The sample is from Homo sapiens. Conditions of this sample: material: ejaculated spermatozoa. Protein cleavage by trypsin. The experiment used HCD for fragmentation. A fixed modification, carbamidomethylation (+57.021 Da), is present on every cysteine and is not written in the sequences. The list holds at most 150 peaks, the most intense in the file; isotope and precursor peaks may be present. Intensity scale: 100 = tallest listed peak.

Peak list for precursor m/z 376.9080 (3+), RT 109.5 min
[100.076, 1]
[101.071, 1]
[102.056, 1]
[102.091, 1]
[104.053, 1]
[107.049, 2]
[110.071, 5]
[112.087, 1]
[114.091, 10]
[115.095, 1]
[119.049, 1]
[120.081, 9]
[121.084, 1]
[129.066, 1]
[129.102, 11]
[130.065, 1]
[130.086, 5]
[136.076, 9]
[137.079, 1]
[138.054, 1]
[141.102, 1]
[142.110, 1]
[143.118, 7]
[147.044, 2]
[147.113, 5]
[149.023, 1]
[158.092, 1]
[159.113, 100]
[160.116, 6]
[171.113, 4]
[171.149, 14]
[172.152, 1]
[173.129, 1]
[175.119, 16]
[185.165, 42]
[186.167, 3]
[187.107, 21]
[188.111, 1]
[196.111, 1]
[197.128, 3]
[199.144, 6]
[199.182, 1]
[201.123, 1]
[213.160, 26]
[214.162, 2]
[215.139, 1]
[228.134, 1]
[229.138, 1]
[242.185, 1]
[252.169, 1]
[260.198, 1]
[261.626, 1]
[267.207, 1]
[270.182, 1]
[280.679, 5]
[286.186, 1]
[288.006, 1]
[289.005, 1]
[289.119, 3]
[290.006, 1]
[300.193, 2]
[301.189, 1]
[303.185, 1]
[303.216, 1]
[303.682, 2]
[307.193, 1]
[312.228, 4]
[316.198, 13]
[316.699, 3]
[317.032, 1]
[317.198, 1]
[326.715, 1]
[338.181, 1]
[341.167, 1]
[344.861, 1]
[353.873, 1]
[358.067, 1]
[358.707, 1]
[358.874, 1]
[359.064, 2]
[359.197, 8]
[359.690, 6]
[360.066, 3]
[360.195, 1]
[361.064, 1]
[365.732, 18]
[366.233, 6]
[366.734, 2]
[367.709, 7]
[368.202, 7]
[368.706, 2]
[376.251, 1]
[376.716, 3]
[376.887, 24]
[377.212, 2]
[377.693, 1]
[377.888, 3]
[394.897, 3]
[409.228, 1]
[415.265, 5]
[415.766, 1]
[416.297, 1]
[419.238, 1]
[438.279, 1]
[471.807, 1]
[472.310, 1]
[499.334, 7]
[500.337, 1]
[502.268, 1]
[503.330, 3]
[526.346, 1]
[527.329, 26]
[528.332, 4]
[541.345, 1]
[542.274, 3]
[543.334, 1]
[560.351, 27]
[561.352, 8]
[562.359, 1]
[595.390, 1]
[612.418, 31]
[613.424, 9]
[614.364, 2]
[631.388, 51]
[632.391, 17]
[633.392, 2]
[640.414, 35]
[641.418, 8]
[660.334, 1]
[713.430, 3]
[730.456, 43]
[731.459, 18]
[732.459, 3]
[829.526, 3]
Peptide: SVLVVAGSLKR - 99%
Calculated mass: 1127.7026 Da | Bonds covered: 9 of 10 | Neutral mass: 1127.702 Da
Ion assignments: y1 = 175.119 | y2 = 303.216 | y3 = 416.297 | y4 = 503.330 | y4²⁺ = 252.169 | y5 = 560.351 | y5²⁺ = 280.679 | y6 = 631.388 | y6²⁺ = 316.198 | y7 = 730.456 | y7²⁺ = 365.732 | y8 = 829.526 | y8²⁺ = 415.265 | y9²⁺ = 471.807 | b2 = 187.107 | b3 = 300.193 | y1-NH3 = 158.092 | y2-NH3 = 286.186 | y6-NH3 = 614.364 | y6-H2O²⁺ = 307.193 | a2 = 159.113 | internal AG-CO = 101.071 | internal AG = 129.066 | internal VA-CO = 143.118 | internal VA = 171.113 | internal VV-CO = 171.149 | internal SL-CO = 173.129 | internal VL-CO = 185.165 | internal VV = 199.144 | internal SL = 201.123 | internal VL = 213.160 | internal VAG = 228.134 | internal LK = 242.185 | internal VVA = 270.182 | internal VLV = 312.228 | immonium R-NH3 = 112.087 | a2 M+1 = 160.116 | internal VV-CO M+1 = 172.152 | internal VL-CO M+1 = 186.167 | b2 M+1 = 188.111 | internal VL M+1 = 214.162 | y6²⁺ M+1 = 316.699 | y6²⁺ M+2 = 317.198 | y7²⁺ M+1 = 366.233 | y7²⁺ M+2 = 366.734 | y8²⁺ M+1 = 415.766 | y9²⁺ M+1 = 472.310 | y5 M+1 = 561.352 | y5 M+2 = 562.359 | y6 M+1 = 632.391 | y6 M+2 = 633.392 | y7 M+1 = 731.459 | y7 M+2 = 732.459